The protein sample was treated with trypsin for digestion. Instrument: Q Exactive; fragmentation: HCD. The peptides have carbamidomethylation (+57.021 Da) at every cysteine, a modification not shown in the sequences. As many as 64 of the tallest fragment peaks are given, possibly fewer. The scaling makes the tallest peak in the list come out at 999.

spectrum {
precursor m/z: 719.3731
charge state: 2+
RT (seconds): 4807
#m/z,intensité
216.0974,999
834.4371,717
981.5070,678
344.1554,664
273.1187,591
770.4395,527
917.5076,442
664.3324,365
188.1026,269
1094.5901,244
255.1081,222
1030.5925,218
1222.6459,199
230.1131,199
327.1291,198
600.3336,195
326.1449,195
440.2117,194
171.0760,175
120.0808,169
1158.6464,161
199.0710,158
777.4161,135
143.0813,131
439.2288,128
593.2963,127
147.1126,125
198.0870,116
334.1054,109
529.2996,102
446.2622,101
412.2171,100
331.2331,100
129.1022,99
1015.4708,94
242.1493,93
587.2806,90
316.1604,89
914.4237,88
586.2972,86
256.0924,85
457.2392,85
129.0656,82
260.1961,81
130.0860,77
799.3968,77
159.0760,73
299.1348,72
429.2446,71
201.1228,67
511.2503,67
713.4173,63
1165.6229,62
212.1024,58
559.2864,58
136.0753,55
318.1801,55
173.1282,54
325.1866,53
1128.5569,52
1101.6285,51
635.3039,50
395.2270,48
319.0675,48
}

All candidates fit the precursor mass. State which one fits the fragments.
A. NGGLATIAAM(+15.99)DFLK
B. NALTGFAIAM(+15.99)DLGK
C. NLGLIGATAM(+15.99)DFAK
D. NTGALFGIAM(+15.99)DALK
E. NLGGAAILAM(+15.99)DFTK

D
The number of matched b and y ions is 2 for A, 4 for B, 1 for C, 16 for D and 2 for E.

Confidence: high, 99%
Ions assigned:
147.1126,y1
260.1961,y2
331.2331,y3
446.2622,y4
593.2963,y5
664.3324,y6
777.4161,y7
834.4371,y8
981.5070,y9
1094.5901,y10
1165.6229,y11
1222.6459,y12
216.0974,b2
273.1187,b3
344.1554,b4
457.2392,b5
129.1022,y1-H2O
130.0860,y1-NH3
529.2996,y5-CH4SO
600.3336,y6-CH4SO
713.4173,y7-CH4SO
770.4395,y8-CH4SO
917.5076,y9-CH4SO
1030.5925,y10-CH4SO
1101.6285,y11-CH4SO
1158.6464,y12-CH4SO
198.0870,b2-H2O
199.0710,b2-NH3
255.1081,b3-H2O
256.0924,b3-NH3
326.1449,b4-H2O
327.1291,b4-NH3
439.2288,b5-H2O
440.2117,b5-NH3
586.2972,b6-H2O
587.2806,b6-NH3
188.1026,a2
316.1604,a4
429.2446,a5
129.0656,int(GA)
159.0760,int(TG)
212.1024,int(TGA-H2O)
230.1131,int(TGA)
242.1493,int(GAL)
318.1801,int(LFG)
334.1054,int(AM(+15.99)D)
120.0808,imm. F